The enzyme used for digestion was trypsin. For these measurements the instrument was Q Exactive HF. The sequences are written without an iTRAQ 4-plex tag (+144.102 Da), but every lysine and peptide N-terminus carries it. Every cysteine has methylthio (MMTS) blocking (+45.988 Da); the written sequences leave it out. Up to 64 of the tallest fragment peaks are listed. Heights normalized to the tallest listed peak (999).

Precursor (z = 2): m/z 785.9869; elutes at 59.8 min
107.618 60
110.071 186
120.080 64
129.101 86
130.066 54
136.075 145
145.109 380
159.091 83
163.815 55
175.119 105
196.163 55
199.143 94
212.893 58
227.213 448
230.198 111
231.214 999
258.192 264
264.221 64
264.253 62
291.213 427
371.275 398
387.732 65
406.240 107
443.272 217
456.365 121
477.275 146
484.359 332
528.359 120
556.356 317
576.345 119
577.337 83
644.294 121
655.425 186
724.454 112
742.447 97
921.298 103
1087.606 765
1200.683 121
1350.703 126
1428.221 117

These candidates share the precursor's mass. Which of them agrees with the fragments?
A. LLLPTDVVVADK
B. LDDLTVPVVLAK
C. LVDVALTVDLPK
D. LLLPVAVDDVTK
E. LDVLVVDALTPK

A, LLLPTDVVVADK. Matched b and y ions: 9 for A, 2 for B, 2 for C, 6 for D and 2 for E.

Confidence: 99%
Peak assignments: 145.109 (cleaved tag); 230.198 (a1); 258.192 (b1); 291.213 (y1); 371.275 (b2); 406.240 (y2); 456.365 (a3); 477.275 (y3); 484.359 (b3); 576.345 (y4); 1087.606 (y9); 1200.683 (y10)